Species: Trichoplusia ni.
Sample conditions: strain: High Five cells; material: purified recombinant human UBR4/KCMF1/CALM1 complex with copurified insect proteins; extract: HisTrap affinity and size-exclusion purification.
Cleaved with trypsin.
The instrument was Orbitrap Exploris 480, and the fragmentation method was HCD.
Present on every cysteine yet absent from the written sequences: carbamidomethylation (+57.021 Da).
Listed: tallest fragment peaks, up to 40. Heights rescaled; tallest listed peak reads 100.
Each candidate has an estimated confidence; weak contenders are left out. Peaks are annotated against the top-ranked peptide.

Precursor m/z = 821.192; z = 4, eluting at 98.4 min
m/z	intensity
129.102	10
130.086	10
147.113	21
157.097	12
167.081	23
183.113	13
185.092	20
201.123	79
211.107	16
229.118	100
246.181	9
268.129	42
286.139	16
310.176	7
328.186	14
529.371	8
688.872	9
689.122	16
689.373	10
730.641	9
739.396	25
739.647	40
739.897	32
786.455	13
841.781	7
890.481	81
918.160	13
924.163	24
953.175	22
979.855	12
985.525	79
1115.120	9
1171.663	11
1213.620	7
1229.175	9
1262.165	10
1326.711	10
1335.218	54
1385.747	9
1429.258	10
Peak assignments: y(1) +K at 147.113, y(2) +V at 246.181, y(5) +LVA at 529.371, y(13)++ at 786.455, y(19)++ at 1115.120, y(20)++ +L at 1171.663, y(21)++ +D at 1229.175, y(23)++ +PD at 1335.218, y(23)+++ at 890.481, y(24)++ +T at 1385.747, y(24)+++ at 924.163, y(25)++ +S at 1429.258, y(25)+++ at 953.175, y(26)+++ +P at 985.525, y(26)++++ at 739.396, b(2) +EV at 229.118, b(3) +V at 328.186, b(22)++ at 1262.165, b(22)+++ at 841.781, y(1)-H2O at 129.102, y(1)-NH3 at 130.086, y(23)-NH3++ at 1326.711, b(2)-H2O at 211.107, b(3)-H2O at 310.176, a(2) at 201.123, internal PS-CO at 157.097, internal PS-H2O at 167.081, internal PS at 185.092, internal PST-H2O at 268.129, internal PST at 286.139, y(26)++++ M+1 at 739.647, y(26)++++ M+2 at 739.897
Best hit: EVVPSTPDDLSTLLQDCRLVRKDDLVAVK
Assignment confidence: probable, 90%
Calculated monoisotopic mass: 3280.7337 Da
Share of listed intensity explained: 90%
Bond coverage: 13 of 28
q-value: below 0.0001
Source protein: HECT-type E3 ubiquitin transferase (LOC113492745, A0A7E5VD20)
Protein positions: 708-736
Protein's organism: Trichoplusia ni
Residues whose order the peaks leave open: E1-V2, P7-D8, S11-D16, C17-K22, L25-A27